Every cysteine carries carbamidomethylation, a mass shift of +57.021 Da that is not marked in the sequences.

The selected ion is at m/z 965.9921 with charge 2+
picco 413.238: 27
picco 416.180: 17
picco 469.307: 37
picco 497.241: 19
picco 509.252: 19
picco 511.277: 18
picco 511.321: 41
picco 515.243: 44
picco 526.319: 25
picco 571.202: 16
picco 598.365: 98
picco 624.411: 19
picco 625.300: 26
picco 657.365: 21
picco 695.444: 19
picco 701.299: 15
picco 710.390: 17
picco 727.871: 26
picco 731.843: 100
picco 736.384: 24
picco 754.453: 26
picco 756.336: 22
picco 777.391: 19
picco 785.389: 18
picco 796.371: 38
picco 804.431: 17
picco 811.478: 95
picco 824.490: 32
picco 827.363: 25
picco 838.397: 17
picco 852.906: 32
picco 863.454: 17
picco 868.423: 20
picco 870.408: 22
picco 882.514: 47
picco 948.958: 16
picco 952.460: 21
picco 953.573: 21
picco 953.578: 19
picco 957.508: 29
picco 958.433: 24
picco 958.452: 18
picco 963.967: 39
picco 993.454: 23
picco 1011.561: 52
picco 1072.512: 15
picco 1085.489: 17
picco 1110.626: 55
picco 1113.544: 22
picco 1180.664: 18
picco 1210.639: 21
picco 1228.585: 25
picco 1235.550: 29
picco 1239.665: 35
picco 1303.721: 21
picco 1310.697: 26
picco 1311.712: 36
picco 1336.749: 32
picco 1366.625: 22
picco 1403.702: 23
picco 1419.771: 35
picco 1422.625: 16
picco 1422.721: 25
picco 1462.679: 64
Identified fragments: 469.307 b4, 625.300 y5, 731.843 y12++, 756.336 y6, 796.371 y13++, 852.906 y14++, 1113.544 y9, 1228.585 y10, 1403.702 b12-H2O, 1462.679 y12
Top candidate: LLLEPHDLMLMDFTSR
Probability correct: 0.90
Calculated mass: 1929.9692 Da | Mass error: +0.2 ppm | Bond coverage: 7 of 15 | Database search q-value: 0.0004 | Neutral mass: 1929.970 Da | Stretches of unproven order: P5-H6, L8-L10, D12-R16

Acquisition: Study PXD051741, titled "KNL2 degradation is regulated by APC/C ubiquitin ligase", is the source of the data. Origin (species): Arabidopsis thaliana. Digestion enzyme: trypsin. Acquired on maXis.